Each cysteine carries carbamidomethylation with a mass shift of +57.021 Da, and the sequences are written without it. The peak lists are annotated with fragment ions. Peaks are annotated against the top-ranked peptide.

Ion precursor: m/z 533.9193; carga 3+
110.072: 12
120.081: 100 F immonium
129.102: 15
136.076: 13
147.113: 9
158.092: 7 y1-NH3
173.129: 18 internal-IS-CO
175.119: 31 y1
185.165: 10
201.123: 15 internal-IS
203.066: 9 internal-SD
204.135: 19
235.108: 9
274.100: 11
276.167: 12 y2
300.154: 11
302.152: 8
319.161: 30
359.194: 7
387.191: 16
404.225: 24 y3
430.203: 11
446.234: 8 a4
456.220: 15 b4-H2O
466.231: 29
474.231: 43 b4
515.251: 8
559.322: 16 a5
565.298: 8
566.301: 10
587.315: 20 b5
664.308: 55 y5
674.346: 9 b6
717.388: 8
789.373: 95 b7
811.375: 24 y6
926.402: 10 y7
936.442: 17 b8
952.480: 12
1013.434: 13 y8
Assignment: RDTTISDFMEQTR
Assignment confidence: 99%
Error: +0.1 ppm
Intensity explained: 68%
Bond coverage: 8 of 12
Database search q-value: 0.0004
Neutral mass: 1598.736 Da

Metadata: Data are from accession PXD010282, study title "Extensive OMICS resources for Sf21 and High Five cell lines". Species listed for the study: Spodoptera frugiperda and Trichoplusia ni. The sample: strain: Sf21; material: cells; extract: tryptic peptides, high pH reversed-phase prefractionated; method: MaxQuant Andromeda peak list, HCD FTMS. Protease used: trypsin. Note that fragments of known charge are reported as if singly charged.